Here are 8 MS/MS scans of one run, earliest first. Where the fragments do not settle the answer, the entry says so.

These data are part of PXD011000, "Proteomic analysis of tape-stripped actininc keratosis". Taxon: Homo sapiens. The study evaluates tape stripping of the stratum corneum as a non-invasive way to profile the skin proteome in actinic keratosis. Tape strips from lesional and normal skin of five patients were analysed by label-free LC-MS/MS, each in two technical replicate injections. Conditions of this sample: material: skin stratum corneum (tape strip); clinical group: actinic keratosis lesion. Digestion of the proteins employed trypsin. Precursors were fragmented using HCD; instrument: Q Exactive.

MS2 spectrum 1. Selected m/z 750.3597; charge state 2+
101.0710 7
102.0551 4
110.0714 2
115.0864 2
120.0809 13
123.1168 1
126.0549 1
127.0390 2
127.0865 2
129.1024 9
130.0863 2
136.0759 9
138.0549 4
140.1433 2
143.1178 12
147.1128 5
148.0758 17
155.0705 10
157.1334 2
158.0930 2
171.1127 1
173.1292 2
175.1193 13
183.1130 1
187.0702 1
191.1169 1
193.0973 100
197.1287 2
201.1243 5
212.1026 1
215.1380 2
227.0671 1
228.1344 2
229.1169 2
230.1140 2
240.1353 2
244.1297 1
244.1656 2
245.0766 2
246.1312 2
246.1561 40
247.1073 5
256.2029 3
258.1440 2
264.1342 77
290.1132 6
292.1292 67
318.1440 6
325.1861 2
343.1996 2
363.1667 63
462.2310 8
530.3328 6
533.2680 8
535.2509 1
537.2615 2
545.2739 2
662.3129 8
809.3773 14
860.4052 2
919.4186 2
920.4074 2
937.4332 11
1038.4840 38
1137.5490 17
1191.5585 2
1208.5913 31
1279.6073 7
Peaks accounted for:
mz,ion
175.1193,y1 +R
246.1561,y2 +A
533.2680,y5 +ATD
662.3129,y6 +E
809.3773,y7 +F
937.4332,y8 +Q
1137.5490,y10 +VT
1208.5913,y11 +A
292.1292,b2 +[Carbamidomethyl]-YA
363.1667,b3 +A
462.2310,b4 +V
1038.4840,b9
158.0930,y1-17
919.4186,y8-18
920.4074,y8-17
1191.5585,y11-17
545.2739,b5-18
193.0973,a1
264.1342,a2
143.1178,int. AV-28
171.1127,int. AV
173.1292,int. VT-28
183.1130,int. VT-18
187.0702,int. DA
201.1243,int. VT
212.1026,int. TQ-18
230.1140,int. TQ
343.1996,int. AAVT
101.0710,Q immonium
102.0551,E immonium
120.0809,F immonium
136.0759,Y immonium
Ranking:
#1 [Carbamidomethyl]-YAAVTQFEATDAR [moderate, 70%]
#2 another sequence or form [very low, 30%]

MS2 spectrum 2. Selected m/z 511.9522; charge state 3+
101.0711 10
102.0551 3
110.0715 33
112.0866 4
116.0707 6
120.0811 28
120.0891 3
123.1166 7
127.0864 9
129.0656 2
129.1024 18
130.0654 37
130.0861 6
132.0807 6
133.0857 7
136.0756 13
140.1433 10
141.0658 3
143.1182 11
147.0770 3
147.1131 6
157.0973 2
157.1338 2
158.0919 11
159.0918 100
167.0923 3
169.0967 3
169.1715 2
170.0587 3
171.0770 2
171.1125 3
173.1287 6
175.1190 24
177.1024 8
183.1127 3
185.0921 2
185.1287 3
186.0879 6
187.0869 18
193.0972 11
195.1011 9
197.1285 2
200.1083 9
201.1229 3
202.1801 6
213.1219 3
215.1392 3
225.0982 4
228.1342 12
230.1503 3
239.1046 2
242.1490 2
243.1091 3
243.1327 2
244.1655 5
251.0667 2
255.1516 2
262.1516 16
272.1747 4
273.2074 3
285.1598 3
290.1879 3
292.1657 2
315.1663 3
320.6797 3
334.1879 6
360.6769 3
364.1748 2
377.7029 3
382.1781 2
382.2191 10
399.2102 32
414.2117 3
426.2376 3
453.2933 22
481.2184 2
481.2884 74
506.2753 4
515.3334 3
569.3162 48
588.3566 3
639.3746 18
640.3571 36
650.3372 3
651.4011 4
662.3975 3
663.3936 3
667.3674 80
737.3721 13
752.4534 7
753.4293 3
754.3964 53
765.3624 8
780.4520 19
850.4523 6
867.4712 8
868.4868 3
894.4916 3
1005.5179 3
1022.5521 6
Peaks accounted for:
mz,ion
175.1190,y1 +R
262.1516,y2 +S
399.2102,y3 +H
200.1083,y3^2
569.3162,y5 +GI
285.1598,y5^2
640.3571,y6 +A
320.6797,y6^2
754.3964,y7 +N
377.7029,y7^2
382.2191,b3 +[Carbamidomethyl]-RPA
481.2884,b4 +V
667.3674,b5 +W
334.1879,b5^2
780.4520,b6 +L
894.4916,b7 +N
1022.5521,b9 +AG
158.0919,y1-17
737.3721,y7-17
850.4523,y8-17
650.3372,b5-17
1005.5179,b9-17
453.2933,a4
639.3746,a5
752.4534,a6
506.2753,prec-17^3
101.0711,int. AG-28
129.0656,int. AG
143.1182,int. AV-28
169.0967,int. PA
171.1125,int. AV
186.0879,int. NA
225.0982,int. HS
228.1342,int. LN
242.1490,int. AGI
243.1091,int. NAG
414.2117,int. WLN
110.0715,H immonium
112.0866,R-17 immonium
159.0918,W immonium
Ranking:
#1 [Carbamidomethyl]-RPAVWLNAGIHSR [low, 55%]
#2 another sequence or form [low, 45%]

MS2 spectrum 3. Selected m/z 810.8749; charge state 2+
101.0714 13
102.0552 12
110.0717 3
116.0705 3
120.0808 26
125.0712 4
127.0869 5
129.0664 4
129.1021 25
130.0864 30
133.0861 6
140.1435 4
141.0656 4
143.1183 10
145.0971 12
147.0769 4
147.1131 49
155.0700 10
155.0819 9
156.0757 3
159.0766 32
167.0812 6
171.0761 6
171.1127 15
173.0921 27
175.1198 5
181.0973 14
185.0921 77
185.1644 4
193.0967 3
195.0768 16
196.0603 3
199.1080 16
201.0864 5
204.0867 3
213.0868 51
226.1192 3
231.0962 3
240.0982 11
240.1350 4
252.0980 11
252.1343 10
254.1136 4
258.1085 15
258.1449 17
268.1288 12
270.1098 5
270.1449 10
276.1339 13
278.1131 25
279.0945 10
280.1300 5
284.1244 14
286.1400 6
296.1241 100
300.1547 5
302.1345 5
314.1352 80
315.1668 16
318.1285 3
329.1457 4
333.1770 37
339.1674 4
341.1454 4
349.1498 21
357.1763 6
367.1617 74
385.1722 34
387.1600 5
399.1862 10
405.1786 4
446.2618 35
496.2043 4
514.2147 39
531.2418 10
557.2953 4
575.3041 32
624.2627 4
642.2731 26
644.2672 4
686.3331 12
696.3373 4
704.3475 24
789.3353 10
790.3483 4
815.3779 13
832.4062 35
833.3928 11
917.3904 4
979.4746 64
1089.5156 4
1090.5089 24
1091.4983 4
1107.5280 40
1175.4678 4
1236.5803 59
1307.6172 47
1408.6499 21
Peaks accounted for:
mz,ion
147.1131,y1 +K
333.1770,y2 +E[Carbamidomethyl]
446.2618,y3 +L
575.3041,y4 +E
704.3475,y5 +E
832.4062,y6 +Q
979.4746,y7 +F
1107.5280,y8 +Q
1236.5803,y9 +E
1307.6172,y10 +A
1408.6499,y11 +T
213.0868,b2 +DP
314.1352,b3 +T
385.1722,b4 +A
514.2147,b5 +E
642.2731,b6 +Q
789.3353,b7 +F
129.1021,y1-18
130.0864,y1-17
315.1668,y2-18
557.2953,y4-18
686.3331,y5-18
815.3779,y6-17
1089.5156,y8-18
1090.5089,y8-17
195.0768,b2-18
296.1241,b3-18
367.1617,b4-18
496.2043,b5-18
624.2627,b6-18
185.0921,a2
286.1400,a3
357.1763,a4
145.0971,int. TA-28
155.0819,int. TA-18
171.1127,int. PT-28
173.0921,int. TA
181.0973,int. PT-18
199.1080,int. PT
201.0864,int. AE
240.0982,int. EQ-18
252.1343,int. PTA-18
258.1085,int. EQ
270.1449,int. PTA
276.1339,int. QF
284.1244,int. TAE-18
300.1547,int. LE[Carbamidomethyl]
302.1345,int. TAE
329.1457,int. AEQ
399.1862,int. PTAE
405.1786,int. EQF
101.0714,Q immonium
102.0552,E immonium
120.0808,F immonium
Ranking:
#1 DPTAEQFQEELE[Carbamidomethyl]K [high, 90%]

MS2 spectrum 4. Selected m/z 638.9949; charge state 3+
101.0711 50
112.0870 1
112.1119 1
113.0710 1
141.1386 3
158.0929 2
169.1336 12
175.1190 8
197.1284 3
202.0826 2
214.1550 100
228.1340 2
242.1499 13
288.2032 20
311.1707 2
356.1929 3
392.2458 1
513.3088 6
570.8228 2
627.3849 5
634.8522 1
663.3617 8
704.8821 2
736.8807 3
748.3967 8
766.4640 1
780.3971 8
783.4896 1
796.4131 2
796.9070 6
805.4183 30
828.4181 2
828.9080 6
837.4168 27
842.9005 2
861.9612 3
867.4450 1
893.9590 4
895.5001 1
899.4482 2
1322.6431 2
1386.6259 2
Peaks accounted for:
mz,ion
175.1190,y1 +R
288.2032,y2 +L
627.3849,y5 +PLE
783.4896,y6 +R
392.2458,y6^2
513.3088,y8^2 +LE
570.8228,y9^2 +D
634.8522,y10^2 +Q
663.3617,y11^2 +G
736.8807,y12^2 +M[Oxidation]
780.3971,y13^2 +S
837.4168,y14^2 +N
893.9590,y15^2 +L
242.1499,b2 +[Carbamidomethyl]-AL
356.1929,b3 +N
158.0929,y1-17
766.4640,y6-17
895.5001,y7-17
704.8821,y12-64^2
748.3967,y13-64^2
805.4183,y14-64^2
828.4181,y14-18^2
828.9080,y14-17^2
861.9612,y15-64^2
101.0711,a1
214.1550,a2
202.0826,int. NS
228.1340,int. LN
112.0870,R-17 immonium
Ranking:
#1 [Carbamidomethyl]-ALNSM[Oxidation]GQDLERPLELR [high, 85%]
#2 another sequence or form [very low, 15%]

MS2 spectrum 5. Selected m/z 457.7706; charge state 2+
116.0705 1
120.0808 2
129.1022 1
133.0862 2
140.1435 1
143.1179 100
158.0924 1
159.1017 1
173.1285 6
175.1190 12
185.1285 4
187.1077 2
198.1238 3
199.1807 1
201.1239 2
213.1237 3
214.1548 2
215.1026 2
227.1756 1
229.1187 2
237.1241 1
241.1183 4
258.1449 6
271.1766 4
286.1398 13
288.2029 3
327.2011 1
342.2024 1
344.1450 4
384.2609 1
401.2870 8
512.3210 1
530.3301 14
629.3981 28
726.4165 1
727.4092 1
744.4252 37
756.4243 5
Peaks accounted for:
mz,ion
175.1190,y1 +R
288.2029,y2 +L
401.2870,y3 +I
530.3301,y4 +E
629.3981,y5 +V
744.4252,y6 +D
286.1398,b2 +[Carbamidomethyl]-ID
158.0924,y1-17
271.1766,y2-17
384.2609,y3-17
512.3210,y4-18
726.4165,y6-18
143.1179,a1
258.1449,a2
187.1077,int. DV-28
199.1807,int. IL-28
201.1239,int. VE-28
215.1026,int. DV
227.1756,int. IL
229.1187,int. VE
342.2024,int. VEI
344.1450,int. DVE
Ranking:
#1 [Carbamidomethyl]-IDVEILR [high, 85%]
#2 another sequence or form [very low, 15%]

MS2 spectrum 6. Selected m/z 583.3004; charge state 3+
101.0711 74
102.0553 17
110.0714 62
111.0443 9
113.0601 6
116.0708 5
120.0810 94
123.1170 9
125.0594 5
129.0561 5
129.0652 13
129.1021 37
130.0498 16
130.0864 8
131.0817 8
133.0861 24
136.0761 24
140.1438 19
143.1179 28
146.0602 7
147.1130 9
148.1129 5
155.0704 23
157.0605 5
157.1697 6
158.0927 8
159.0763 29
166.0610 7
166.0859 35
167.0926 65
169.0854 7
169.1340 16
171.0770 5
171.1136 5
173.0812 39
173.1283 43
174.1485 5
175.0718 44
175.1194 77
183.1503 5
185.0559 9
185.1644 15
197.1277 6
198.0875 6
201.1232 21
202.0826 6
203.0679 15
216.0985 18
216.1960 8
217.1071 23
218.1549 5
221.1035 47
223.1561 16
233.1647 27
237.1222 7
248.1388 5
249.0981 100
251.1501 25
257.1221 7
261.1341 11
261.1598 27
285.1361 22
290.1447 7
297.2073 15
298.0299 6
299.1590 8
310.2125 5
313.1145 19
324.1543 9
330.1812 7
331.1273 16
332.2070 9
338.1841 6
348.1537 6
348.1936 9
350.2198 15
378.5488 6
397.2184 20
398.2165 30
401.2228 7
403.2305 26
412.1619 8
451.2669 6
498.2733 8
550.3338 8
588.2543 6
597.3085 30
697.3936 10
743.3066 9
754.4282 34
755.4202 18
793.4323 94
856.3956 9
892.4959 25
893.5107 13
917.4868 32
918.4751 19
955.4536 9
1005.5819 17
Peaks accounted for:
mz,ion
175.1194,y1 +R
290.1447,y2 +D
403.2305,y3 +L
597.3085,y4 +H[Carbamidomethyl]
299.1590,y4^2
793.4323,y6 +PV
397.2184,y6^2
892.4959,y7 +V
1005.5819,y8 +L
203.0679,b2 +DS
331.1273,b3 +Q
743.3066,b6 +QFH
856.3956,b7 +L
955.4536,b8 +V
158.0927,y1-17
185.0559,b2-18
313.1145,b3-18
175.0718,a2
310.2125,int. LVP
350.2198,int. HLV
398.2165,int. FHL
101.0711,Q immonium
110.0714,H immonium
120.0810,F immonium
Ranking:
#1 DSQQFHLVPVH[Carbamidomethyl]LDR [high, 90%]

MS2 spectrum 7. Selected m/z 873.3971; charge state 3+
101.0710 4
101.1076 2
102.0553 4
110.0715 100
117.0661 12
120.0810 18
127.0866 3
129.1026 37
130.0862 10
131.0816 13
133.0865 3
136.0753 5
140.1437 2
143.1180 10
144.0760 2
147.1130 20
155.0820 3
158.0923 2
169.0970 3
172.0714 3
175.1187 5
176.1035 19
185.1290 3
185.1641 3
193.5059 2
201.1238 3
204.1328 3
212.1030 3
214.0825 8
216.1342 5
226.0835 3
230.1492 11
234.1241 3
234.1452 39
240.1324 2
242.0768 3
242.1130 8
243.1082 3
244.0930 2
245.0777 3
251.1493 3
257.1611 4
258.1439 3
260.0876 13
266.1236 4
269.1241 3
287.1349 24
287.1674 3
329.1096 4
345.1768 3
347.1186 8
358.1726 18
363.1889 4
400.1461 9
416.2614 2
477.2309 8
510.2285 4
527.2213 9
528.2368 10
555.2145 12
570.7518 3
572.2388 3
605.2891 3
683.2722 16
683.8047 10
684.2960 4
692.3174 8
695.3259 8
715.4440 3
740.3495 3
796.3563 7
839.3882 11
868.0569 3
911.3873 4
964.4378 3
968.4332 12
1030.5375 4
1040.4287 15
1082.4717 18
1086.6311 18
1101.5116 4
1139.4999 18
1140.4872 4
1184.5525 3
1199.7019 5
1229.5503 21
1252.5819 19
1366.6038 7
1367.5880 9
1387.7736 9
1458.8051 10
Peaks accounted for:
mz,ion
147.1130,y1 +K
234.1452,y2 +S
363.1889,y3 +E
477.2309,y4 +N
605.2891,y5 +Q
692.3174,y6 +S
839.3882,y7 +F
968.4332,y8 +E
1082.4717,y9 +N
1229.5503,y10 +F
1366.6038,y11 +H
683.8047,y11^2
740.3495,y12^2 +L
260.0876,b2 +[Carbamidomethyl]-SD
347.1186,b3 +S
555.2145,b5 +AH
683.2722,b6 +Q
796.3563,b7 +I
911.3873,b8 +D
1040.4287,b9 +E
1139.4999,b10 +V
1252.5819,b11 +L
695.3259,b12^2 +H
129.1026,y1-18
130.0862,y1-17
216.1342,y2-18
345.1768,y3-18
242.0768,b2-18
329.1096,b3-18
400.1461,b4-18
117.0661,a1
527.2213,a5
226.0835,int. NE-18
243.1082,int. QN
244.0930,int. NE
245.0777,int. DE
251.1493,int. LH
266.1236,int. HQ
101.0710,Q immonium
101.1076,K immonium
102.0553,E immonium
110.0715,H immonium
120.0810,F immonium
Ranking:
#1 [Carbamidomethyl]-SDSAHQIDEVLHFNEFSQNESK [moderate, 70%]
#2 another sequence or form [very low, 30%]

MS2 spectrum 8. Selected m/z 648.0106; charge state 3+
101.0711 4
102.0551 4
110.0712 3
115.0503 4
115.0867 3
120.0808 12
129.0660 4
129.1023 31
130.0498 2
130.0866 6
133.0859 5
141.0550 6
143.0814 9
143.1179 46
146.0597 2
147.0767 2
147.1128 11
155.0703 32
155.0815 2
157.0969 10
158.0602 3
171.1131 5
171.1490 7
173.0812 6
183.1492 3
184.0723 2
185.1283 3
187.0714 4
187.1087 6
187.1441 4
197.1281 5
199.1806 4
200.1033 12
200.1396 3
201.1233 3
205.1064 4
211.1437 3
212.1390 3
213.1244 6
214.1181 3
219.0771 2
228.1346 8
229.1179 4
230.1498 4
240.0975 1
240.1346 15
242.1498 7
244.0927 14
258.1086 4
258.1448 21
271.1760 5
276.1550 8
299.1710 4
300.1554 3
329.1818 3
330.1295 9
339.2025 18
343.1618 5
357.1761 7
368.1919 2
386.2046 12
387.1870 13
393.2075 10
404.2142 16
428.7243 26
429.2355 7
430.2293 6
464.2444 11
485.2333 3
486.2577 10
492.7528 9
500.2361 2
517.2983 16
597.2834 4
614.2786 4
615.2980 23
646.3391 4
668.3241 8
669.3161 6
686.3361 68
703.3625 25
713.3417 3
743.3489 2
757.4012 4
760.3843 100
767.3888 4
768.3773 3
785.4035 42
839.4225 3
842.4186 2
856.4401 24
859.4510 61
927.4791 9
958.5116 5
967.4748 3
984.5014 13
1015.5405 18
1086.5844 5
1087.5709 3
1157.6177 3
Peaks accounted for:
mz,ion
147.1128,y1 +K
276.1550,y2 +E
404.2142,y3 +Q
517.2983,y4 +I
646.3391,y5 +E
703.3625,y6 +G
760.3843,y7 +G
859.4510,y8 +V
430.2293,y8^2
958.5116,y9 +V
1015.5405,y10 +G
1086.5844,y11 +A
1157.6177,y12 +A
171.1131,b1 +[Carbamidomethyl]-L
258.1448,b2 +S
486.2577,b4 +VE
615.2980,b5 +E
686.3361,b6 +A
785.4035,b7 +V
856.4401,b8 +A
927.4791,b9 +A
984.5014,b10 +G
129.1023,y1-18
130.0866,y1-17
386.2046,y3-18
387.1870,y3-17
842.4186,y8-17
240.1346,b2-18
339.2025,b3-18
597.2834,b5-18
668.3241,b6-18
767.3888,b7-18
143.1179,a1
230.1498,a2
115.0503,int. GG
115.0867,int. AA-28
129.0660,int. AG
143.0814,int. AA
157.0969,int. GV
187.0714,int. GE
187.1087,int. SV
200.1033,int. AAG
201.1233,int. VE-28
214.1181,int. VGG
228.1346,int. AGV
229.1179,int. VE
240.0975,int. QE-18
242.1498,int. IQ
244.0927,int. GGE
258.1086,int. QE
299.1710,int. VAAG
300.1554,int. EAV
330.1295,int. EEA
343.1618,int. VGGE
357.1761,int. GGEI
500.2361,int. EIQE
101.0711,Q immonium
102.0551,E immonium
Ranking:
#1 [Carbamidomethyl]-LSVEEAVAAGVVGGEIQEK [low, 55%]
#2 another sequence or form [low, 45%]